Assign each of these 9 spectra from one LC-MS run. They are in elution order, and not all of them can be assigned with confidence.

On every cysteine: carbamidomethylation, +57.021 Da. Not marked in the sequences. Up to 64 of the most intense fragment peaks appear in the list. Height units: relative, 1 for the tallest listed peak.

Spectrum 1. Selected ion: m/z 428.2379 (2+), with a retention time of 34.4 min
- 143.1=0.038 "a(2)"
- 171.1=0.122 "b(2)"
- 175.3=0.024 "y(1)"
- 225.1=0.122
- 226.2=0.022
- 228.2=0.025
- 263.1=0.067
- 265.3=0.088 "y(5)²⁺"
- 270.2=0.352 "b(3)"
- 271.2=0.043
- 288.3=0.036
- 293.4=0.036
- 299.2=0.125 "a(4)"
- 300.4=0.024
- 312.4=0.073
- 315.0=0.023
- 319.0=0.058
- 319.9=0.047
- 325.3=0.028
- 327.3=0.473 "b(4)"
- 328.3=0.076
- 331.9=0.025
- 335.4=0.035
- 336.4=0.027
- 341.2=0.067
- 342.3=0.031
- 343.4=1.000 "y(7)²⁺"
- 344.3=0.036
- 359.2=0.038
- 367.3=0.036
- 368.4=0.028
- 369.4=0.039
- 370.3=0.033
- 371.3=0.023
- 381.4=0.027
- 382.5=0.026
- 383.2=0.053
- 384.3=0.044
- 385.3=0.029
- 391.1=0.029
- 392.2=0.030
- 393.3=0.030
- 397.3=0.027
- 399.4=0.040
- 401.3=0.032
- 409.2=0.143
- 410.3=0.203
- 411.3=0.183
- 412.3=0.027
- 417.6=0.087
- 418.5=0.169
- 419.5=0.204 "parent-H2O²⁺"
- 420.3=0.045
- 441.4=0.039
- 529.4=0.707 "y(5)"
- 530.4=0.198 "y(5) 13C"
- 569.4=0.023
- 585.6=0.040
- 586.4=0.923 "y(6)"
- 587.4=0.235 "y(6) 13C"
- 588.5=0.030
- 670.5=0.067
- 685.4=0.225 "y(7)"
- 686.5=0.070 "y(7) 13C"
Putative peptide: GLVGPP(+15.99)GSR (0.70)
Observed mass: 854.461 Da

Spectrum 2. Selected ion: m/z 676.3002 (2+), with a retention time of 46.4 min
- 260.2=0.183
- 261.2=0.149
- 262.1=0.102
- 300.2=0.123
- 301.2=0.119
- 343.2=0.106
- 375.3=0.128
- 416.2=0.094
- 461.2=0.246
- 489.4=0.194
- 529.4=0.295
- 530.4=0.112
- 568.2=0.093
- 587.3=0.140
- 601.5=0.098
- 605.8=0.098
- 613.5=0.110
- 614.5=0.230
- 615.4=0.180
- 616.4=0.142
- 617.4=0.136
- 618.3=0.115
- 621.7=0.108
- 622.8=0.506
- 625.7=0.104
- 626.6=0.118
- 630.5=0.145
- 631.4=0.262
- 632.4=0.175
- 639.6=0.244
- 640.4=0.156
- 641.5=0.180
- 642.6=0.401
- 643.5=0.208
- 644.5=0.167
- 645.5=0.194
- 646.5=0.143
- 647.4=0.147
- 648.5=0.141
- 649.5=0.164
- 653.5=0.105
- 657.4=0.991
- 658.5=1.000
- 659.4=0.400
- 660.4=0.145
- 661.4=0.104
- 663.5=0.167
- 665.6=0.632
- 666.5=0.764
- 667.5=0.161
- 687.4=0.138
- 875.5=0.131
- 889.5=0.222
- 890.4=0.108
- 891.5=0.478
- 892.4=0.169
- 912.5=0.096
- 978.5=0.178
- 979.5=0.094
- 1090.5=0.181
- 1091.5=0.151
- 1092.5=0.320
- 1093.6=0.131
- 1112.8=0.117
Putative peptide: unidentified
Observed mass: 1350.586 Da

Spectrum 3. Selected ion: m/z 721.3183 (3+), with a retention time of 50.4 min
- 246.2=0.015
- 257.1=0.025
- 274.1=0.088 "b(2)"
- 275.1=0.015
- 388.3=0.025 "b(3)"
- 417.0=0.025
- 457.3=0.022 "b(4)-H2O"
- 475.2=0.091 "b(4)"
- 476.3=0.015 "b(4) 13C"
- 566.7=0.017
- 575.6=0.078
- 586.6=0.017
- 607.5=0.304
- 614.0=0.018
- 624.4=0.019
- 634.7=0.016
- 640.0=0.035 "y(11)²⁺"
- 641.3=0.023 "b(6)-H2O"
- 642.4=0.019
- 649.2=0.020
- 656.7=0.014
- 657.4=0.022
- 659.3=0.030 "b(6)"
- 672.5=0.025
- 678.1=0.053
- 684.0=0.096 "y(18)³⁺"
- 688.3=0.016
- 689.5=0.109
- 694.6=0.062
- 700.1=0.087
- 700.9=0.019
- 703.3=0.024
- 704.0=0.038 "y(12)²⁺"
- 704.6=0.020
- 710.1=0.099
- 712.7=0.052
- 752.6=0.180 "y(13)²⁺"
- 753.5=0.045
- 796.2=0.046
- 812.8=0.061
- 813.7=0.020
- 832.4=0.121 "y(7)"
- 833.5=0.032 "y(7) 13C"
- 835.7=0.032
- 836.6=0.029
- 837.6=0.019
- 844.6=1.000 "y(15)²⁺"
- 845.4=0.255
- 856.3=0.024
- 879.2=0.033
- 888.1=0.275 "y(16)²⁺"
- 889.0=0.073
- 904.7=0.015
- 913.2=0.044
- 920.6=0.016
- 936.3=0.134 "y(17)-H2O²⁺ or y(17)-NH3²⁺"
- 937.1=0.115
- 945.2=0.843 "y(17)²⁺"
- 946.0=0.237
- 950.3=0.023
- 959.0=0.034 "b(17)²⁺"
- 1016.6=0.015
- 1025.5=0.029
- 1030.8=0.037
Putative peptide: LCNSPSPQM(+15.99)NGKPCE(+14.02)GEAR (0.40) / LCNSPSPQM(+15.99)NGKPCEGE(+14.02)AR (0.40)
Positional isomers that this scan does not fully resolve.
Observed mass: 2160.933 Da

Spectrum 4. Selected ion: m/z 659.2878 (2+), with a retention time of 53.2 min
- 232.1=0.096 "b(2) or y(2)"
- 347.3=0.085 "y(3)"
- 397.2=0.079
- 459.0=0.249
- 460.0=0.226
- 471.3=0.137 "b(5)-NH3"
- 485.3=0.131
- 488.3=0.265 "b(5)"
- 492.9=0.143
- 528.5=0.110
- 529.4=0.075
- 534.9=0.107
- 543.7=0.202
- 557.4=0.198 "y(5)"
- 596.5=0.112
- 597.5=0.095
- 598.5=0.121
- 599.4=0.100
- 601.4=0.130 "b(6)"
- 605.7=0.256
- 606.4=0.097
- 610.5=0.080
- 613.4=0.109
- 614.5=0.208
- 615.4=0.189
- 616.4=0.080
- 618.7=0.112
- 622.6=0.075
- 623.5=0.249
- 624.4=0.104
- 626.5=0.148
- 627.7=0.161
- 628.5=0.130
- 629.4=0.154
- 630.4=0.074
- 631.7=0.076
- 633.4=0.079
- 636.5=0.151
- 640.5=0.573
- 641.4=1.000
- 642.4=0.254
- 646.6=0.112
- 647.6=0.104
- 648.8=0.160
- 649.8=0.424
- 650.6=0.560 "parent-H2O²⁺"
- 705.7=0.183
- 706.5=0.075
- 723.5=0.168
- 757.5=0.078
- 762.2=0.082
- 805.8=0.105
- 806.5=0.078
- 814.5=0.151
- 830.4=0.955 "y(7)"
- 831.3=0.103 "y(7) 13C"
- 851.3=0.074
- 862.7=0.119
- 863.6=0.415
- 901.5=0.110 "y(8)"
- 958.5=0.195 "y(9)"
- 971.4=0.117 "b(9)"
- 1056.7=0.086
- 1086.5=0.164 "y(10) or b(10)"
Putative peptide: ACQGAP(+15.99)CPIDGR (0.70)
Observed mass: 1316.561 Da

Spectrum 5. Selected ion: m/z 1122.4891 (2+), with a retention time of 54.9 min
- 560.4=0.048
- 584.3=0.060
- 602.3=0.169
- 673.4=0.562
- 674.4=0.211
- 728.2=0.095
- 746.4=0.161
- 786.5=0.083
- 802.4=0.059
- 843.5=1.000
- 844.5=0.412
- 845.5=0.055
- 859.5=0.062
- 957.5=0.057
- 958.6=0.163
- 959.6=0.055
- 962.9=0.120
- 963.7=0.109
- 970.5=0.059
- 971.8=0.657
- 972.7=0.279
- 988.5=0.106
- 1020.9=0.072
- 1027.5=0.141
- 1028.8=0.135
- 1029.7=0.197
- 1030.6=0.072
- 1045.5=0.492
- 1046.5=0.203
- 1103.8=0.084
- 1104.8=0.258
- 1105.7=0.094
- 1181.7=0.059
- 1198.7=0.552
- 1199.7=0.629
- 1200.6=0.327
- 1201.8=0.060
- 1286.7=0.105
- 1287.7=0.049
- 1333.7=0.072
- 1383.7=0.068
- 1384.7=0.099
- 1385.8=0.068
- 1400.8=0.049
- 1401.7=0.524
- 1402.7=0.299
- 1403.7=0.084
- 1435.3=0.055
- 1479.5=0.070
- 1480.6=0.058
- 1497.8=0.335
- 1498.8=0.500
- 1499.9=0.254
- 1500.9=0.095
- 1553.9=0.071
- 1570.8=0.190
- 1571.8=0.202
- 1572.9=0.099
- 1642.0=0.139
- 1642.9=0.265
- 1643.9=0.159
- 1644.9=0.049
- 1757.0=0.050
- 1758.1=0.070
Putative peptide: not identified
Observed mass: 2242.964 Da

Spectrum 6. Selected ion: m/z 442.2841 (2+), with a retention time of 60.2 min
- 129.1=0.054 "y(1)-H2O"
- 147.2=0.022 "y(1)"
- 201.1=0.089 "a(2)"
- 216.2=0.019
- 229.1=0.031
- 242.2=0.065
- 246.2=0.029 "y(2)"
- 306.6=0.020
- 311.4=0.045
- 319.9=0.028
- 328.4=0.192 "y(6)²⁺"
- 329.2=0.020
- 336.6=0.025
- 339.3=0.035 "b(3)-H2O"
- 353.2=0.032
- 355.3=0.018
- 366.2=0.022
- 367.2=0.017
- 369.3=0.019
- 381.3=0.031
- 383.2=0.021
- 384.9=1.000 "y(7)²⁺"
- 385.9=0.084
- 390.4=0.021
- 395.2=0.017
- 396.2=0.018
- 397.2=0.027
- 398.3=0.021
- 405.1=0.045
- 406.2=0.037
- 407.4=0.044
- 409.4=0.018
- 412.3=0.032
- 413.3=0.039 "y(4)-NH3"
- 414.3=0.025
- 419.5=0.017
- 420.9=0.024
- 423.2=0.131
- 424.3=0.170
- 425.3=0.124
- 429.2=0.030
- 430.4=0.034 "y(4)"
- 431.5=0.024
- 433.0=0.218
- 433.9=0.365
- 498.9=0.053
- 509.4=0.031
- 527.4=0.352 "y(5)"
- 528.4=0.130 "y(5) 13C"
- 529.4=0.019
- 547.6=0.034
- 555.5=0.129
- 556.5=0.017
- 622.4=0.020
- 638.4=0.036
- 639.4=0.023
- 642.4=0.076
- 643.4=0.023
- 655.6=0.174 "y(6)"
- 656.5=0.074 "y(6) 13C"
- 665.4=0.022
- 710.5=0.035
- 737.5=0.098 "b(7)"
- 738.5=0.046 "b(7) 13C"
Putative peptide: DLKPAIVK (0.85)
Elemental formula: C41H74N10O11
Monoisotopic mass: 882.5539 Da
Mass error: -0.2 ppm
Explained intensity: 49%
Observed mass: 882.554 Da

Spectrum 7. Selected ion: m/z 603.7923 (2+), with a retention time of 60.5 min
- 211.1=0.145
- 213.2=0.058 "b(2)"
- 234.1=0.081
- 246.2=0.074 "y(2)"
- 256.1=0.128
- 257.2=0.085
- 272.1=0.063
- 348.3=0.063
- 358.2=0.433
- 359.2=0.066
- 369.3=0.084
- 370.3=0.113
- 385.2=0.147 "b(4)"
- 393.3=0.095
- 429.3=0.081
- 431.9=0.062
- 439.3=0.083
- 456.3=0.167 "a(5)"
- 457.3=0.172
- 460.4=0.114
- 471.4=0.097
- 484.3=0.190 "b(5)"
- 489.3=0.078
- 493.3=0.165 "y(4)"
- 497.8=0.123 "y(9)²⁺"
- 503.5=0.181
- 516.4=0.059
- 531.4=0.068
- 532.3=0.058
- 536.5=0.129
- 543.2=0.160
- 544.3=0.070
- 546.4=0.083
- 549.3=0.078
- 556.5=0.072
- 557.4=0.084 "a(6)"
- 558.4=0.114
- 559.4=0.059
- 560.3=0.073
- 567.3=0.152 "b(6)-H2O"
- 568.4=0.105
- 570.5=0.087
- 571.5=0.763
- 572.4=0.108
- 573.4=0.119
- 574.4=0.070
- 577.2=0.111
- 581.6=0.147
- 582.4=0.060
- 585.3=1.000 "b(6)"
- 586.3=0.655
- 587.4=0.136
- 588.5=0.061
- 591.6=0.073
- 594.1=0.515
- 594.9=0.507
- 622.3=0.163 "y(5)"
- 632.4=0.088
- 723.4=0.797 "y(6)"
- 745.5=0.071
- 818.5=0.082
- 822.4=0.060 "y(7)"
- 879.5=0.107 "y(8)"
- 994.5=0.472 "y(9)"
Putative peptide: LVDGVTECSGR(+14.02) (0.80) / LVDGVTE(+14.02)CSGR (0.10)
Positional isomers that this scan does not fully resolve.
Observed mass: 1205.570 Da

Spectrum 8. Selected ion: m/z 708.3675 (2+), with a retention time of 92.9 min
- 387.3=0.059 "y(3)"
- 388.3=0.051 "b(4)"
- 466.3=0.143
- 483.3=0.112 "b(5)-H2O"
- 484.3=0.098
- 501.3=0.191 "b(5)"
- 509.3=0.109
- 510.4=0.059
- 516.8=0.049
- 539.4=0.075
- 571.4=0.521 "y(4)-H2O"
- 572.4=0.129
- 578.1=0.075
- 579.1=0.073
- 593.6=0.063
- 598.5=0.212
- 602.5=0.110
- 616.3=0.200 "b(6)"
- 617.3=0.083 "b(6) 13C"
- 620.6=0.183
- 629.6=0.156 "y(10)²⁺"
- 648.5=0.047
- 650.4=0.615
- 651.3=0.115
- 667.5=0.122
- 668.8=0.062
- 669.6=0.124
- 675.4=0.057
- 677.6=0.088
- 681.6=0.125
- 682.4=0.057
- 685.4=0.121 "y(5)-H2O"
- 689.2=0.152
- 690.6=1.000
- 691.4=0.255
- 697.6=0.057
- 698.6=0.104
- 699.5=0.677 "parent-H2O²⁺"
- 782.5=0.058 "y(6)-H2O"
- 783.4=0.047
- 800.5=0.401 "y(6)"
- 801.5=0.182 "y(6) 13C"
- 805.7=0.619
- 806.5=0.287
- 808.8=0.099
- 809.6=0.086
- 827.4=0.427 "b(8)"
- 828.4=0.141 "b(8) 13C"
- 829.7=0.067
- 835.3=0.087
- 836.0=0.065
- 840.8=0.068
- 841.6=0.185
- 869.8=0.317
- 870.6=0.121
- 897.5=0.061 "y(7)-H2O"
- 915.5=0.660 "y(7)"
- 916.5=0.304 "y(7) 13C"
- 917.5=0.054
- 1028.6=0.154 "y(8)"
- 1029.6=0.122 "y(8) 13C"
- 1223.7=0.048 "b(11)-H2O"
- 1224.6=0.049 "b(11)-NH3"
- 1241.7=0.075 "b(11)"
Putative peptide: GTTQIDPNW(+15.99)VIR (0.70) / GTTQIDP(+15.99)NWVIR (0.05)
Positional isomers that this scan does not fully resolve.
Observed mass: 1414.720 Da

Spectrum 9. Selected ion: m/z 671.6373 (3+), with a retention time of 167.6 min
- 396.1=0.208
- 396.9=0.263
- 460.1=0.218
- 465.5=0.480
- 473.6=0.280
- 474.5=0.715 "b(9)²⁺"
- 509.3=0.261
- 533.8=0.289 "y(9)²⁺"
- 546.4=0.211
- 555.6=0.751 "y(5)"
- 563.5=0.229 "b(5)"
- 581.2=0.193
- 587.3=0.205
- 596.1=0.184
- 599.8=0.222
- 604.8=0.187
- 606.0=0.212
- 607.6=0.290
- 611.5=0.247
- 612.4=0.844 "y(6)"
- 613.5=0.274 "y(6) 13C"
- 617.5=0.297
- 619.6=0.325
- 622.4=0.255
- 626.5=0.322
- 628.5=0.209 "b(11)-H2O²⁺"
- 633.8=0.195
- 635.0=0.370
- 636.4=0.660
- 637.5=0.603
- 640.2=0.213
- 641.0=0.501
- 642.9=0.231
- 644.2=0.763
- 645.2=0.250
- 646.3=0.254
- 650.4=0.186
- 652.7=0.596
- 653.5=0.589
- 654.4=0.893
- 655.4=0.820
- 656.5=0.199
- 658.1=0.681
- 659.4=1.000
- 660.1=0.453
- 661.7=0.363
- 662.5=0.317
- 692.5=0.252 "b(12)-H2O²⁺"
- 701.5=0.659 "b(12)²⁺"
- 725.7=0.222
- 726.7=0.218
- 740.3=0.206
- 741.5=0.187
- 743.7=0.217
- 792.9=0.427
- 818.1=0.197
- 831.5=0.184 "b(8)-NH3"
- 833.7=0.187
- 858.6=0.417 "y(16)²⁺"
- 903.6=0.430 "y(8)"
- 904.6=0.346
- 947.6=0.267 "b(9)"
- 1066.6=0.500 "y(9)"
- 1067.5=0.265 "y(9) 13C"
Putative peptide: CHAGHLN(+0.98)GVYYQGGTYSK (0.98)
Elemental formula: C88H125N25O28S
Monoisotopic mass: 2011.8847 Da
Mass error: +2.7 ppm
Explained intensity: 27%
Observed mass: 2011.890 Da

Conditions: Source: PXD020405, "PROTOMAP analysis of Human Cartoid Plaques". The sample was sourced from Homo sapiens. The study compares the proteome of ruptured (ulcerated) regions of human carotid atherosclerotic plaques with stable plaque tissue from the same specimens, using the PROTOMAP approach. The digest was prepared with trypsin. Frag. method: CID. Fragment tolerance: 0.5 m/z.